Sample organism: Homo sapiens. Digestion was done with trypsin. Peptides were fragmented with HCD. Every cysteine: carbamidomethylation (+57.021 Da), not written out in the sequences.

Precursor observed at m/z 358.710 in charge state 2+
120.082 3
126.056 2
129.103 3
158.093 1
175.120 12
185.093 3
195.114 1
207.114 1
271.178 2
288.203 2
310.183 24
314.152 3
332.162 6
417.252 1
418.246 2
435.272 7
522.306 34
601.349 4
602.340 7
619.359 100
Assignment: PPSFLR
Reliability: 98%
Calculated mass: 715.4017 Da
Order not shown by the fragments: none
Fragment ions: 619.359 = y5, 522.306 = y4, 310.183 = y5++, 175.120 = y1, 435.272 = y3, 332.162 = internal-PSF, 601.349 = y5-H2O, 185.093 = internal-PS, 314.152 = internal-PSF-H2O, 120.082 = immonium F, 271.178 = y2-NH3, 288.203 = y2, 418.246 = y3-NH3, 195.114 = b2, 158.093 = y1-NH3